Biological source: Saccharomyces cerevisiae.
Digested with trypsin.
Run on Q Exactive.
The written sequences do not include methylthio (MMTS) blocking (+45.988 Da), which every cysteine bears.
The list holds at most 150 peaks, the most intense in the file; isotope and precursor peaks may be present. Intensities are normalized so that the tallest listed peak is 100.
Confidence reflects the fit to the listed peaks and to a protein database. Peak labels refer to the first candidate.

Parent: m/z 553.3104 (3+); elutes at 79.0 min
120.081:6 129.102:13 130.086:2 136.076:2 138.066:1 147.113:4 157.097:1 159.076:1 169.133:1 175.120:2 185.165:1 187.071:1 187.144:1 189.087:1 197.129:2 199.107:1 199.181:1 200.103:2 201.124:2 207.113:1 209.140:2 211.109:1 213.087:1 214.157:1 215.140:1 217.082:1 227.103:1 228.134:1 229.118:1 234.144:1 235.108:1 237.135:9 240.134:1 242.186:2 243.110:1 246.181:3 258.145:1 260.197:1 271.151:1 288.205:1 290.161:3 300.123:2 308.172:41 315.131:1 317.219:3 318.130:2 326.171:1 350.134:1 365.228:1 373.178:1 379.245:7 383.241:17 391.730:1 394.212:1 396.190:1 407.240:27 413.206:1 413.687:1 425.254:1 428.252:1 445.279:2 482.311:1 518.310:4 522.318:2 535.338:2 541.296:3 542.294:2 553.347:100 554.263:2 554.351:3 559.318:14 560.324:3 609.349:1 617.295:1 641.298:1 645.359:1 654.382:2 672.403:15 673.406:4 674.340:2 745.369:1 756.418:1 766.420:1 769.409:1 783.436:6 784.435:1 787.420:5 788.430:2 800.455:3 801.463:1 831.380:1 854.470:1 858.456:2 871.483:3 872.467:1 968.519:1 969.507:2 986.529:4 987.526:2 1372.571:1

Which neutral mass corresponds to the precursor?
By the relation M = (m/z − 1.00728) × 3, M is 1656.909 Da.

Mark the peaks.
129.102 → y1-H2O
130.086 → y1-NH3
147.113 → y1
242.186 → b2
260.197 → y2
271.151 → b5-H2O++
315.131 → internal DAQ
317.219 → y3
318.130 → internal SET
394.212 → b7++
428.252 → y4-NH3
445.279 → y4
541.296 → b5-H2O
559.318 → b5
560.324 → b5 iso1
654.382 → b6-H2O
672.403 → b6
673.406 → b6 iso1
756.418 → b14++
769.409 → b7-H2O
783.436 → y7-NH3
784.435 → y7-NH3 iso1
787.420 → b7
800.455 → y7
801.463 → y7 iso1
854.470 → y8-NH3
858.456 → b8
871.483 → y8
968.519 → b9-H2O
969.507 → b9-NH3
986.529 → b9
987.526 → b9 iso1

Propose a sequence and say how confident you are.
LKSETIDAQINQGLK
Conf.: 99%

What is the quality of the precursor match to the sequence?
The computed m/z is 553.3088; the error is therefore +2.8 ppm.